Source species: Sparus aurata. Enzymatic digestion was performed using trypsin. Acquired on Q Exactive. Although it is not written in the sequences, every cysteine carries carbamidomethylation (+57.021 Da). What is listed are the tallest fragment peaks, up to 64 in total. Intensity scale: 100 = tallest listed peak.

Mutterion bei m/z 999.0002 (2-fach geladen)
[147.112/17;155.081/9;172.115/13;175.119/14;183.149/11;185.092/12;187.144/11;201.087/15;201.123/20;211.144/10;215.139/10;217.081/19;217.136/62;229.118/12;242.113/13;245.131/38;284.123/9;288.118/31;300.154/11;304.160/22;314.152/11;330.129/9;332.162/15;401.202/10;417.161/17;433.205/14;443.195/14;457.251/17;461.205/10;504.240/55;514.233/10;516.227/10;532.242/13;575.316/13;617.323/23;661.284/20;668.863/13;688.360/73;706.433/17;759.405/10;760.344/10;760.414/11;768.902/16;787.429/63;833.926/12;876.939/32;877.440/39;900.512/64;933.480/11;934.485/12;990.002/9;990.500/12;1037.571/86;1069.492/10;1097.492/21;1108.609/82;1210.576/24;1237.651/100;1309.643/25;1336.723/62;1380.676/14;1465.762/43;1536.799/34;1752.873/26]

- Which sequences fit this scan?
  MLSEAEVEAHLVAIAERE - very strong, 99%

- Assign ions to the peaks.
  y2 (304.160), y3 (433.205), y4 (504.240), y5 (617.323), y6 (688.360), y7 (787.429), y8 (900.512), y9 (1037.571), y10 (1108.609), y11 (1237.651), y12 (1336.723), y12++ (668.863), y13 (1465.762), y14 (1536.799), y14++ (768.902), y16 (1752.873), y16++ (876.939), y17++ (933.480), b2 (245.131), b3 (332.162), b4 (461.205), b5 (532.242), b6 (661.284), b10 (1097.492), b11 (1210.576), b12 (1309.643), b13 (1380.676), b3-H2O (314.152), b4-H2O (443.195), b5-H2O (514.233), a2 (217.136), a10 (1069.492), p-H2O++ (990.002), int(EA) (201.087), int(LS) (201.123), int(SE) (217.081), int(EV) (229.118), int(SEA) (288.118), int(AEV) (300.154), int(EAE) (330.129), int(LSEA) (401.202), int(SEAE) (417.161), y16++ 13C (877.440), p-H2O++ 13C (990.500)

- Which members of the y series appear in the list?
  y2, y3, y4, y5, y6, y7, y8, y9, y10, y11, y12, y13, y14, y16 and y17.